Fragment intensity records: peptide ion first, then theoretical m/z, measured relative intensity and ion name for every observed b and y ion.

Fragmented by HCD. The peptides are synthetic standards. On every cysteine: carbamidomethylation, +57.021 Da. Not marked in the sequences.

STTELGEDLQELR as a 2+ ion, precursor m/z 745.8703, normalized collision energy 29
(175.119; 5) (y1)
(189.087; 5) (b2)
(288.203; 6) (y2)
(290.135; 1) (b3)
(417.246; 6) (y3)
(419.177; 13) (b4)
(532.261; 4) (b5)
(536.785; 4) (y9^2+)
(545.304; 8) (y4)
(651.830; 1) (y11^2+)
(658.388; 11) (y5)
(773.415; 16) (y6)
(902.458; 17) (y7)
(959.479; 100) (y8)
(1072.563; 42) (y9)
(1201.606; 12) (y10)
(1302.654; 8) (y11)

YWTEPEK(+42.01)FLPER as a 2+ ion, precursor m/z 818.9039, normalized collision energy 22
(175.119; 3) (y1)
(350.150; 57) (b2)
(401.214; 49) (y3)
(451.198; 18) (b3)
(514.298; 12) (y4)
(529.287; 22) (y8^2+)
(580.240; 25) (b4)
(593.809; 4) (y9^2+)
(644.333; 16) (y10^2+)
(661.367; 9) (y5)
(737.372; 11) (y11^2+)
(806.336; 1) (b6)
(831.472; 3) (y6)
(960.515; 2) (y7)
(976.441; 4) (b7)
(1057.568; 100) (y8)
(1123.510; 5) (b8)
(1186.610; 22) (y9)
(1236.594; 19) (b9)
(1287.658; 60) (y10)

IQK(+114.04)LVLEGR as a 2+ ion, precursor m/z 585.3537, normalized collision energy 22
(175.119; 2) (y1)
(232.140; 25) (y2)
(242.150; 49) (b2)
(361.183; 22) (y3)
(464.782; 30) (y7^2+)
(474.267; 43) (y4)
(484.288; 40) (b3)
(528.812; 49) (y8^2+)
(573.336; 39) (y5)
(597.372; 21) (b4)
(686.420; 63) (y6)
(696.440; 26) (b5)
(809.524; 14) (b6)
(928.557; 100) (y7)
(938.567; 24) (b7)

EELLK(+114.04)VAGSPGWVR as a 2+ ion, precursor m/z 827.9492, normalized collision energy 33
(175.119; 9) (y1)
(259.092; 28) (b2)
(274.187; 5) (y2)
(372.177; 23) (b3)
(485.261; 4) (b4)
(517.288; 2) (y4)
(585.823; 5) (y10^2+)
(598.320; 2) (b11^2+)
(614.341; 25) (y5)
(642.365; 3) (y11^2+)
(701.373; 11) (y6)
(727.398; 5) (b5)
(758.394; 49) (y7)
(826.467; 4) (b6)
(829.432; 100) (y8)
(928.500; 95) (y9)
(1170.638; 42) (y10)
(1283.722; 10) (y11)

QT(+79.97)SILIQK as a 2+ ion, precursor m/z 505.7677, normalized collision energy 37
(147.113; 90) (y1)
(275.171; 83) (y2)
(310.080; 6) (b2)
(388.255; 83) (y3)
(501.340; 100) (y4)
(510.196; 8) (b4)
(614.424; 21) (y5)
(701.456; 26) (y6)

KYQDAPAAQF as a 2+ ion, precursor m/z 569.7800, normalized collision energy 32
(166.086; 35) (y1)
(292.166; 3) (b2)
(294.145; 11) (y2)
(303.648; 4) (b5^2+)
(352.174; 19) (b6^2+)
(365.182; 3) (y3)
(387.693; 8) (b7^2+)
(420.224; 7) (b3)
(423.211; 3) (b8^2+)
(533.272; 9) (y5)
(535.251; 10) (b4)
(604.309; 1) (y6)
(606.288; 57) (b5)
(703.341; 4) (b6)
(774.378; 100) (b7)
(845.415; 51) (b8)
(973.474; 15) (b9)

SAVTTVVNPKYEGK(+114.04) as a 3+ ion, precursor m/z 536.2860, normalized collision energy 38
(131.081; 100) (y1^2+)
(159.076; 71) (b2)
(258.145; 20) (b3)
(261.156; 29) (y1)
(318.177; 23) (y2)
(359.193; 6) (b4)
(418.219; 6) (y6^2+)
(447.220; 7) (y3)
(460.240; 2) (b5)
(475.241; 4) (y7^2+)
(610.283; 19) (y4)
(738.378; 16) (y5)
(760.409; 4) (y13^2+)
(835.431; 93) (y6)
(949.474; 29) (y7)
(1048.542; 21) (y8)
(1147.611; 6) (y9)

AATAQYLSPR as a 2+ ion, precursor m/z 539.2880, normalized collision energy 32
(143.081; 23) (b2)
(175.119; 7) (y1)
(244.129; 27) (b3)
(272.172; 25) (y2)
(315.166; 6) (b4)
(359.204; 60) (y3)
(382.208; 4) (y6^2+)
(417.727; 1) (y7^2+)
(443.225; 4) (b5)
(468.251; 2) (y8^2+)
(472.288; 50) (y4)
(606.288; 3) (b6)
(635.351; 100) (y5)
(763.410; 86) (y6)
(834.447; 53) (y7)
(935.495; 33) (y8)
(1006.532; 2) (y9)